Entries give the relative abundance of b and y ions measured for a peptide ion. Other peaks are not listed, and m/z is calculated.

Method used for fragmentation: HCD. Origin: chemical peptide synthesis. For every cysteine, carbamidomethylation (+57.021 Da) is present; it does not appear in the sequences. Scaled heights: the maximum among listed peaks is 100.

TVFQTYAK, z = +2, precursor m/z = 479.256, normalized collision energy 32
147.1128 5 y1
201.1234 28 b2
218.1499 10 y2
379.1976 4 y6²⁺
381.2133 15 y3
482.2609 28 y4
610.3195 12 y5
740.3614 2 b6
757.3879 100 y6
856.4564 4 y7

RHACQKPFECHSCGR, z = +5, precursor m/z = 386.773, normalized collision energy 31
147.5873 46 b2²⁺
175.1190 16 y1
183.1059 6 b3²⁺
196.5892 5 y3²⁺
232.1404 30 y2
240.1052 7 y4²⁺
263.1212 14 b4²⁺
293.4853 7 b7³⁺
294.1673 60 b2
308.6346 14 y5²⁺
327.1505 13 b5²⁺
365.2044 29 b3
383.8237 6 y9³⁺
385.5223 5 b9³⁺
388.6500 24 y6²⁺
392.1711 52 y3
453.1713 15 y7²⁺
479.2031 100 y4
522.5517 6 y12³⁺
525.2350 22 b4
526.7054 34 y8²⁺
575.2319 33 y9²⁺
616.2620 33 y5
639.2794 9 y10²⁺
653.2936 19 b5
776.2927 22 y6
905.3353 19 y7
1052.4037 7 y8
1149.4564 5 y9

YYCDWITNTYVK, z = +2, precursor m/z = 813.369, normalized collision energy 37
147.1128 55 y1
246.1812 54 y2
327.1339 54 b2
409.2445 49 y3
487.1646 18 b3
510.2922 45 y4
602.1915 12 b4
624.3351 35 y5
725.3828 100 y6
788.2708 4 b5
838.4669 47 y7
1024.5463 24 y8
1139.5731 19 y9
1299.6038 13 y10

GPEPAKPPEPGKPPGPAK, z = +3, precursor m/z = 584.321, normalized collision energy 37
147.1128 9 y1
155.0815 69 b2
218.1499 2 y2
283.6685 3 y6²⁺
284.1241 19 b3
315.2027 4 y3
372.2242 5 y4
424.7531 22 y9²⁺
469.2769 11 y5
537.8007 6 y11²⁺
566.3297 84 y6
580.3090 3 b6
586.3271 100 y12²⁺
650.3746 8 y13²⁺
694.4246 4 y7
734.4196 16 y15²⁺
751.4461 8 y8
848.4988 47 y9
903.4570 10 b9
977.5414 4 y10
1074.5942 15 y11
1171.6470 37 y12

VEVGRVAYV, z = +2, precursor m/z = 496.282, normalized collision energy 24
118.0863 9 y1
229.1183 59 b2
281.1496 18 y2
328.1867 4 b3
356.2110 6 b7²⁺
382.2267 6 y7²⁺
437.7427 10 b8²⁺
446.7480 2 y8²⁺
541.3093 2 b5
607.3562 1 y5
640.3777 4 b6
664.3777 29 y6
711.4148 31 b7
763.4461 100 y7
874.4781 25 b8
892.4887 21 y8

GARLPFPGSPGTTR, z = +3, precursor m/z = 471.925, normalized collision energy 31
129.0659 1 b2
175.1190 6 y1
248.1555 34 b5²⁺
266.1479 60 y5²⁺
276.1666 3 y2
285.1670 9 b3
309.6639 6 y6²⁺
321.6897 8 b6²⁺
370.2161 4 b7²⁺
377.2143 7 y3
386.7010 35 y8²⁺
398.2510 15 b4
398.7269 6 b8²⁺
434.2358 33 y4
442.2429 3 b9²⁺
495.3038 5 b5
531.2885 100 y5
618.3206 24 y6
620.3276 1 b13²⁺
642.3722 88 b6
675.3420 53 y7
772.3948 50 y8
796.4464 16 b8
883.4785 13 b9
919.4632 1 y9

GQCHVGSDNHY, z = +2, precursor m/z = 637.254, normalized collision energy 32
186.0873 44 b2
319.1401 57 y2
346.1180 29 b3
433.1830 19 y3
464.6990 23 y8²⁺
483.1769 70 b4
544.7144 21 y9²⁺
546.7174 27 b10²⁺
582.2453 51 b5
692.2634 100 y6
791.3318 52 y7
841.3257 20 b8
928.3907 36 y8
955.3687 68 b9
1088.4214 18 y9

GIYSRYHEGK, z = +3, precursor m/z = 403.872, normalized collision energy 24
171.1128 4 b2
204.1343 5 y2
333.1768 2 y3
438.7198 10 y7²⁺
439.2194 5 b7²⁺
520.2514 100 y8²⁺

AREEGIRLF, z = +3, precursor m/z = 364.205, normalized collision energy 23
166.0863 20 y1
179.0977 2 b3²⁺
228.1455 11 b2
243.6190 5 b4²⁺
272.1297 3 b5²⁺
274.6814 5 y4²⁺
279.1703 6 y2
303.1921 4 y5²⁺
357.1881 16 b3
406.7223 37 b7²⁺
435.2714 100 y3
463.2643 23 b8²⁺
486.2307 15 b4
510.2853 12 y8²⁺
543.2521 48 b5
548.3555 28 y4
605.3770 46 y5
734.4196 2 y6

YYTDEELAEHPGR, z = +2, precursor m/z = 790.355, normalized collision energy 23
175.1190 4 y1
232.1404 5 y2
327.1339 33 b2
329.1932 100 y3
428.1816 10 b3
466.2521 53 y4
519.2542 6 y9²⁺
543.2086 10 b4
576.7676 10 y10²⁺
595.2947 28 y5
627.2914 76 y11²⁺
666.3318 46 y6
672.2512 7 b5
708.8231 25 y12²⁺
779.4158 33 y7
801.2938 13 b6
908.4584 24 y8
914.3778 8 b7
985.4149 6 b8
1037.5011 16 y9
1114.4575 11 b9
1152.5280 18 y10
1251.5165 27 b10
1253.5757 37 y11
1405.5907 1 b12
1416.6390 1 y12

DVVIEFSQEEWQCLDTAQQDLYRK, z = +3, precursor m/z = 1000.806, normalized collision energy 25
215.1026 68 b2
314.1711 100 b3
427.2551 30 b4
511.2749 4 y8²⁺
556.2977 23 b5
561.7988 2 y9²⁺
579.3613 5 y4
619.3122 8 y10²⁺
675.8542 3 y11²⁺
694.3882 3 y5
703.3661 6 b6
755.8696 8 y12²⁺
790.3981 4 b7
819.8989 9 y13²⁺
822.4468 5 y6
912.9385 22 y14²⁺
950.5054 2 y7
977.4598 20 y15²⁺
1021.5425 3 y8
1041.9811 23 y16²⁺
1047.4993 5 b9
1106.0104 21 y17²⁺
1122.5902 10 y9
1149.5264 68 y18²⁺
1223.0607 70 y19²⁺
1237.6172 4 y10
1287.5819 94 y20²⁺
1344.1239 58 y21²⁺
1362.6212 2 b11
1393.6582 18 y22²⁺
1510.7318 2 y12
1638.7904 2 y13

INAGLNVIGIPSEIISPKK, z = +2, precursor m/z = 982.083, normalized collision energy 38
147.1128 6 y1
228.1343 38 b2
275.2078 14 y2
299.1714 11 b3
356.1928 38 b4
372.2605 52 y3
459.2926 55 y4
469.2769 7 b5
572.3766 20 y5
583.3198 10 b6
682.3882 16 b7
685.4607 13 y6
814.5033 5 y7
852.4938 5 b9
901.5353 2 y8
998.5881 100 y9
1111.6721 11 y10
1168.6936 56 y11
1281.7777 41 y12
1380.8461 7 y13
1494.8890 10 y14

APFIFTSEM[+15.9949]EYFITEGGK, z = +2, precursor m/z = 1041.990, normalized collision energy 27
147.1128 5 y1
169.0972 31 b2
204.1343 6 y2
261.1557 49 y3
316.1656 100 b3
390.1983 19 y4
429.2496 55 b4
491.2460 70 y5
576.3181 32 b5
604.3301 27 y6
677.3657 14 b6
751.3985 30 y7
754.3347 4 y13²⁺
764.3978 5 b7
827.8689 6 y14²⁺
893.4404 11 b8
914.4618 18 y8
1006.4715 16 y17²⁺
1040.4757 5 b9
1043.5044 14 y9
1169.5183 8 b10
1190.5398 23 y10
1319.5824 21 y11
1332.5817 7 b11
1406.6144 49 y12
1479.6500 7 b12
1507.6621 65 y13
1592.7341 8 b13
1654.7305 62 y14
1767.8146 13 y15
1914.8829 5 y16